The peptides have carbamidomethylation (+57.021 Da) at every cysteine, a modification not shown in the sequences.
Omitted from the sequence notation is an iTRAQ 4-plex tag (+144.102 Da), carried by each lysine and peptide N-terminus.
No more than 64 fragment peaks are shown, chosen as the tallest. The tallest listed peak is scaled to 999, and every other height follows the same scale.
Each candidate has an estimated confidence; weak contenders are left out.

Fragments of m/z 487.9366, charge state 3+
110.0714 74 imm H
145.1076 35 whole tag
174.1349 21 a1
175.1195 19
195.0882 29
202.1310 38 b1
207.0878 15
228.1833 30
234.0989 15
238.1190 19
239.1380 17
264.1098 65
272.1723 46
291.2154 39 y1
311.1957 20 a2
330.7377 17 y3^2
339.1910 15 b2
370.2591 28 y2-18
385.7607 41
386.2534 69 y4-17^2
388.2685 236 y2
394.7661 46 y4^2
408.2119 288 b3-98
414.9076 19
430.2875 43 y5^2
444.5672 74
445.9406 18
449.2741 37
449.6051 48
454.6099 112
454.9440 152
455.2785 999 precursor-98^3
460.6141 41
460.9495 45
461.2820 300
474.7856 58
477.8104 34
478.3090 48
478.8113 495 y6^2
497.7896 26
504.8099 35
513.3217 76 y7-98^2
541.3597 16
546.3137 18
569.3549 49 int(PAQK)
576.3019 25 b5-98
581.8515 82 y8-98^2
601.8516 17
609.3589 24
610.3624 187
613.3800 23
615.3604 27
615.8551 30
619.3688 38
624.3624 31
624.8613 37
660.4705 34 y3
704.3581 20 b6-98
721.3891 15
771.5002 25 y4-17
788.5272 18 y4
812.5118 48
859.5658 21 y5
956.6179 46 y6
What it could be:
#1 GHS[+79.9663]PAQKPK [0.99]
Mods: phosphorylation on S3
Molecular formula: C53[13C]9H105N17[15N]3O18P
Monoisotopic mass: 1460.7866 Da
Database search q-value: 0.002
Protein match: Zinc finger protein 638 (ZNF638, Q14966)
Organism: Homo sapiens
Order not fixed by the main ion series: none

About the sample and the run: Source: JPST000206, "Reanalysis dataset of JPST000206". The sample was sourced from Homo sapiens. Sample conditions: strain: HCT116; material: cells; extract: IMAC phosphopeptide enrichment; itraq mix: metastatic clone (116, 117) and non-metastatic parent clone (114, 115). The protease here was trypsin. Acquisition instrument: LTQ Orbitrap Velos.